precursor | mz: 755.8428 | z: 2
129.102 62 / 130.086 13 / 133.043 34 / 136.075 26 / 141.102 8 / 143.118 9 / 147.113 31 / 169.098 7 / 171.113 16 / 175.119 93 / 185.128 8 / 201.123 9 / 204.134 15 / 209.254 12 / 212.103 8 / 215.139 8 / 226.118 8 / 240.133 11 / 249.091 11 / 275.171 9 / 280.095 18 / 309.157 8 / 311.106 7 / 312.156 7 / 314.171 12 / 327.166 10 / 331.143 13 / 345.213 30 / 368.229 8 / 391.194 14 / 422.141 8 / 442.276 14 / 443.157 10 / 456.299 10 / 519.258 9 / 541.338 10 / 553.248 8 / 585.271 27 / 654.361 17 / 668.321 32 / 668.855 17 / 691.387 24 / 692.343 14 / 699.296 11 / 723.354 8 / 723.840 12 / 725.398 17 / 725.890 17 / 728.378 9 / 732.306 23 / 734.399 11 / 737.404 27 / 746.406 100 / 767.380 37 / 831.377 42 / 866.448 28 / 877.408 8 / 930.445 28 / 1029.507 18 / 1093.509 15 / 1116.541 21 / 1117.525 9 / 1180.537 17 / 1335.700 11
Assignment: LGC[Carbamidomethyl]SYVVM[Oxidation]GHSER
Estimated confidence: 0.99
Competing matches: none
Modified residues: carbamidomethylation on C3 and oxidation on M8
Molecular formula: C62H99N19O21S2
Bonds covered: 10 of 12
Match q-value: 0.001
Neutral mass: 1509.671 Da
Residues the ladder does not order: G9-H10, S11-E12
Fragment assignments: 175.12 (y1), 391.19 (y3), 585.27 (y5), 732.31 (y6), 831.38 (y7), 930.45 (y8), 1093.51 (y9), 1180.54 (y10), 699.30 (y12++), 171.11 (b2), 331.14 (b3), 767.38 (y7-CH4SO), 866.45 (y8-CH4SO), 1029.51 (y9-CH4SO), 1116.54 (y10-CH4SO), 143.12 (a2), 723.84 (parent-CH4SO++), 133.04 (Imm-C(cam)), 136.08 (Imm-Y)

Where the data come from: Sample conditions: organism: Homo sapiens; material: dental calculus; extract: EDTA demineralization, FASP tryptic digest. Cleavage enzyme: trypsin. Data acquired on Q Exactive HF.